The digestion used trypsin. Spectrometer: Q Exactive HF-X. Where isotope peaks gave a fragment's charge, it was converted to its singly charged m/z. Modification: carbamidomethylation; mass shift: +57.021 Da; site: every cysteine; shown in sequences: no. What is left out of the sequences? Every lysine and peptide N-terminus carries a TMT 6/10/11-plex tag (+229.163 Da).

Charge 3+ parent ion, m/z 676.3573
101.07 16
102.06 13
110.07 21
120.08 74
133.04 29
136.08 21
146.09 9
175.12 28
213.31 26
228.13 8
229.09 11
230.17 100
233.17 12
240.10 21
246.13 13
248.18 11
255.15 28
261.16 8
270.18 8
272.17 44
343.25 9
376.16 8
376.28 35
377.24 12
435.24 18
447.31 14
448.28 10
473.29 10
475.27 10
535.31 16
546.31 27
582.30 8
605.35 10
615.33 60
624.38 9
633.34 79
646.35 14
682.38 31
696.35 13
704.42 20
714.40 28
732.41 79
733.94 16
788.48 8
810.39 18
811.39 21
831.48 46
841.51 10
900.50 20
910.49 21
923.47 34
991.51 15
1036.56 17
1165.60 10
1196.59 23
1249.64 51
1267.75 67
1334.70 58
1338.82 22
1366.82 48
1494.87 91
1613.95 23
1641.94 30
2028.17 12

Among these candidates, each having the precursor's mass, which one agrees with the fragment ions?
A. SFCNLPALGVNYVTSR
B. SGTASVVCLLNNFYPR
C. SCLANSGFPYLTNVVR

Answer: B

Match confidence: secure
Identified fragments:
230.17 tag ion
732.41 b6+
633.34 b5+
120.08 imm. F
615.33 b5-H2O+
831.48 b7+
272.17 y2+
923.47 y7+
133.04 imm. C(cam)
714.40 b6-H2O+
175.12 y1+
255.15 y2-NH3+
546.31 b4+
1196.59 y9+
136.08 imm. Y
704.42 a6+
810.39 y6+
435.24 y3+
1036.56 y8+
991.51 b8+
696.35 y5+
605.35 a5+
475.27 b3+
376.16 int(NNF)
582.30 y4+